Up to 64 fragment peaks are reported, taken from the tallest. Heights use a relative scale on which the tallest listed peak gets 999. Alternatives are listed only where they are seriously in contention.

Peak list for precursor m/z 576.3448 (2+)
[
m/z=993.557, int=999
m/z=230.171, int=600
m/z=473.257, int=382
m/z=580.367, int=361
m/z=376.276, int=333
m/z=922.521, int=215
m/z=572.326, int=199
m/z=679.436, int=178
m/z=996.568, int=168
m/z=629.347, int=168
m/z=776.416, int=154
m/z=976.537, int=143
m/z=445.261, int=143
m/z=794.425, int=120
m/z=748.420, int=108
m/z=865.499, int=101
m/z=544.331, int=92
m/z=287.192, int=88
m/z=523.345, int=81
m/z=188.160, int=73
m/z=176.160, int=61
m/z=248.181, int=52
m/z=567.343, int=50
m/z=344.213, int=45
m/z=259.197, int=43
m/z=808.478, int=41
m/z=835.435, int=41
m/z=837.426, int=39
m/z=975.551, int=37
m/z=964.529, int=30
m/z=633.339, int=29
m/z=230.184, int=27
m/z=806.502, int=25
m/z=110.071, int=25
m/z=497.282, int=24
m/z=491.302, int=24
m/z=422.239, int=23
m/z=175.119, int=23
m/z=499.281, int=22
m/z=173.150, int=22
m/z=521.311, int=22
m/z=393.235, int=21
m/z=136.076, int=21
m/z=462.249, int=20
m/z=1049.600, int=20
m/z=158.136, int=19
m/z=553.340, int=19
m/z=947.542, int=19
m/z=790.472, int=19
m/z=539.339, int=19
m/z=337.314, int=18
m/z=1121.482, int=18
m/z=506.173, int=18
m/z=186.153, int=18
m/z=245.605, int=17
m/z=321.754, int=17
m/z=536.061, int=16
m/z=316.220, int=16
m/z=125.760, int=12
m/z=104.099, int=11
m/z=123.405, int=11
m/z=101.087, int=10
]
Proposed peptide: [TMT6plex]-GGEVGFK[TMT6plex]
Match confidence: 0.99
Elemental formula: C47[13C]8H88N10[15N]2O14 | Precursor mass error: -0.1 ppm | Cleavages seen: 6 of 6 | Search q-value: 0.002 | Source protein: Prostaglandin G/H synthase 2 (PTGS2, A0A8C0LV05) | Order not fixed by the main ion series: none
Fragment ions: tag ion at 230.171 | a1 at 259.197 | b1 at 287.192 | a2 at 316.220 | b2 at 344.213 | y1 at 376.276 | a3 at 445.261 | b3 at 473.257 | y2 at 523.345 | a4 at 544.331 | prec-18^2 at 567.343 | b4 at 572.326 | y3 at 580.367 | b5 at 629.347 | y4 at 679.436 | a6 at 748.420 | b6 at 776.416 | y5-18 at 790.472 | y5 at 808.478 | y6 at 865.499

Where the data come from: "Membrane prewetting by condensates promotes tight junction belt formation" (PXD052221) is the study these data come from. Biological source: Canis lupus familiaris. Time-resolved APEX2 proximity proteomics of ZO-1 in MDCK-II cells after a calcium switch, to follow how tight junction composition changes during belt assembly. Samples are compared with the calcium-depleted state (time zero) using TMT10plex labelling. Sample conditions: strain: MDCK-II. Proteolysis was carried out with trypsin. Mass spectrometer used: Orbitrap Fusion Lumos.